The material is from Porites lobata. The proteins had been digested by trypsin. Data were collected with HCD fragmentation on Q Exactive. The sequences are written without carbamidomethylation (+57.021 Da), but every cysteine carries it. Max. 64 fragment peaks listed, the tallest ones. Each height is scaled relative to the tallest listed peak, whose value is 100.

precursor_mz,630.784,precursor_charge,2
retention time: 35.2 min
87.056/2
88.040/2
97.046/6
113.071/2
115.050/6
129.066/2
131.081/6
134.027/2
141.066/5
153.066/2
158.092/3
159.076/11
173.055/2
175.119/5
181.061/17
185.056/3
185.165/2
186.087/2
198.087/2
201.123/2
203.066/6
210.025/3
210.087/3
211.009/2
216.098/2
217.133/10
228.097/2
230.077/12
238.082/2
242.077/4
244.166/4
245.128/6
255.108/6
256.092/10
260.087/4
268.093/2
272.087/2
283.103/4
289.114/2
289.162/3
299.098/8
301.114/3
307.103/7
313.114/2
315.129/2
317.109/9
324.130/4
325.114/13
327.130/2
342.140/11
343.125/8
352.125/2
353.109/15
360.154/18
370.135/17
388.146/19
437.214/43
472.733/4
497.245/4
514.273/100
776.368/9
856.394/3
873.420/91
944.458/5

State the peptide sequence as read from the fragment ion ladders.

Precursor at m/z 630.784 and 2+, hence neutral mass 1259.553 Da.

y series, read from the C-terminus, starting from water plus a proton (19.018):
y1 175.119: +156.101 = R
y2 289.162: +114.043 = N
y4 514.273: +225.111 = maybe P + Q; order not shown
y6 776.368: +262.095 = maybe D + F, or M + M; order not shown
y7 873.420: +97.052 = P
y8 944.458: +71.038 = A
The gap from the last y ion to the whole peptide (MH+) is 316.10, which corresponds to a gap (residues unknown)

From the N-terminus, the b series, with one proton (1.007) as its origin:
b(n) 115.050: +114.043 = possibly N, or G + G
b(n) 230.077: +115.027 = D
b(n) 317.109: +87.032 = S
b(n) 388.146: +71.037 = A

Reading, N- to C-terminus: <114.043>DSAP<262.095><225.111>NR (unresolved stretches are given as masses).

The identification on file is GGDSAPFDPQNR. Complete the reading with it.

Gap 114.043 -> GG (114.043)
Gap 262.095 -> FD (262.095)
Gap 225.111 -> PQ (225.111)
The whole peptide comes to 1259.553 Da, against 1259.553 measured.

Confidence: 99%
Assignments: {"a(2)": 87.056, "imm D": 88.040, "b(2)": 115.050, "internal SA-CO": 131.081, "internal SA-H2O": 141.066, "y(1)-NH3": 158.092, "internal SA": 159.076, "internal GD": 173.055, "y(1)": 175.119, "internal DS-H2O": 185.056, "internal DS": 203.066, "internal PF-CO": 217.133, "b(3)": 230.077, "internal GDS-H2O": 242.077, "internal PF": 245.128, "internal GDS": 260.087, "a(4)": 289.114, "y(2)": 289.162, "b(4)-H2O": 299.098, "b(4)": 317.109, "a(5)": 360.154, "b(5)-H2O": 370.135, "b(5)": 388.146, "y(7)++": 437.214, "y(8)++": 472.733, "y(4)-NH3": 497.245, "y(4)": 514.273, "y(6)": 776.368, "y(7)-NH3": 856.394, "y(7)": 873.420, "y(8)": 944.458}